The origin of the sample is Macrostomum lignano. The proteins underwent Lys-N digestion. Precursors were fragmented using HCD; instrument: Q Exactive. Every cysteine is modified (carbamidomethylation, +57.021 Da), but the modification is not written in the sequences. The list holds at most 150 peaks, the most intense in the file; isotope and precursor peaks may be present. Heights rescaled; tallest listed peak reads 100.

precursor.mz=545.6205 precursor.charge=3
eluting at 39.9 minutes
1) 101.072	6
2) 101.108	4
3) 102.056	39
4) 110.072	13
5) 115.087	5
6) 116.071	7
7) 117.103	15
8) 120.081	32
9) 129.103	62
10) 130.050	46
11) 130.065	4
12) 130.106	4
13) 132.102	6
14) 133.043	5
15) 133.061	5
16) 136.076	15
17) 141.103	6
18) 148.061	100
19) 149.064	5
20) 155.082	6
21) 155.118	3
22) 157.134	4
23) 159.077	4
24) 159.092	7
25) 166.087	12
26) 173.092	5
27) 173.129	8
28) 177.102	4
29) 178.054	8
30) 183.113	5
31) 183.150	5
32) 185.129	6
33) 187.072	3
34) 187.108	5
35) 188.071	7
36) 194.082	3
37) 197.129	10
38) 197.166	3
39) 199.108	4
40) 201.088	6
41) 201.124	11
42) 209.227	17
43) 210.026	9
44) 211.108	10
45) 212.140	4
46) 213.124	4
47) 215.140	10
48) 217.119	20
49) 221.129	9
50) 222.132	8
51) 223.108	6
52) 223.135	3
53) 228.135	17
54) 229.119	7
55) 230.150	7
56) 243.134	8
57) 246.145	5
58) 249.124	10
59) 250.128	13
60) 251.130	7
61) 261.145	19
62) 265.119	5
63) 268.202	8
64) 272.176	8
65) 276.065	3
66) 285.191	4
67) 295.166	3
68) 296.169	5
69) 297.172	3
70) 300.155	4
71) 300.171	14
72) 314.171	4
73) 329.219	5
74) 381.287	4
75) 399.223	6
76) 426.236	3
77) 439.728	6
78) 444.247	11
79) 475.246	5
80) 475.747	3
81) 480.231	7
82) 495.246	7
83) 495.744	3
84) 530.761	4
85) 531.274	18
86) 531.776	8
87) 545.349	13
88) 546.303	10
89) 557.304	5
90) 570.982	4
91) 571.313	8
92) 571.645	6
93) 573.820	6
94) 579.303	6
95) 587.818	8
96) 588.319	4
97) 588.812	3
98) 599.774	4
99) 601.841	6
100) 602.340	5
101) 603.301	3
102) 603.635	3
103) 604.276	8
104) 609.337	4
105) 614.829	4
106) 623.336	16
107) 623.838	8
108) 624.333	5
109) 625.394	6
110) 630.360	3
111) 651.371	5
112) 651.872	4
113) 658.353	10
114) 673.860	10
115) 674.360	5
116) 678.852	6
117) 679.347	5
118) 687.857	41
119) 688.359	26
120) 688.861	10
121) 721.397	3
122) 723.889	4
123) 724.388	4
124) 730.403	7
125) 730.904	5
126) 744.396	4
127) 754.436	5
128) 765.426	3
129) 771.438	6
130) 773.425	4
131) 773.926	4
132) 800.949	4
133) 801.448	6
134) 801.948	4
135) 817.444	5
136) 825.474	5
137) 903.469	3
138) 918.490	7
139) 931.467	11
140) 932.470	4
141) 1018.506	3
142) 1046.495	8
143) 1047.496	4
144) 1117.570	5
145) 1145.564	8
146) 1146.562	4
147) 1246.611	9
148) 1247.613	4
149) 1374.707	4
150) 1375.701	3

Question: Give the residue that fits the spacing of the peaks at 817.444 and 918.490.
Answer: Difference 101.046, in line with threonine (T) (residue mass 101.048).

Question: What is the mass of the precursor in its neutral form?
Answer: M = (m/z − 1.00728) × 3 = 1633.840 Da.

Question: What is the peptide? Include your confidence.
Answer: KTVDCLTSRIAELE [0.99]

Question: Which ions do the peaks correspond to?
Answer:
148.06  y1
261.15  y2
817.44  y7
918.49  y8
230.15  b2
329.22  b3
444.25  b4
604.28  b5
531.27  b9^2
587.82  b10^2
623.34  b11^2
1374.71  b12
687.86  b12^2
744.40  b13^2
130.05  y1-H2O
243.13  y2-H2O
212.14  b2-H2O
213.12  b2-NH3
426.24  b4-H2O
579.30  b10-NH3^2
678.85  b12-H2O^2
101.11  a1
314.17  int IAE
102.06  imm(E)
133.04  imm(C(cam))
149.06  y1+i
531.78  b9^2+i
588.32  b10^2+i
623.84  b11^2+i
688.36  b12^2+i
688.86  b12^2+2i
1375.70  b12+i

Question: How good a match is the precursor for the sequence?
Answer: Calculated m/z 545.6188 implies an error of +3.1 ppm.

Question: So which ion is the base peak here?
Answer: You are looking at y1 at m/z 148.061, which corresponds to the last residue (E), charge 1+.

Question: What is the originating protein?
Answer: Translation elongation factor EF1B beta/delta subunit guanine nucleotide exchange domain-containing protein (BOX15_Mlig005313g2, A0A267GLP4), residues 75 to 88 (not unique: other genes encoding it, 2).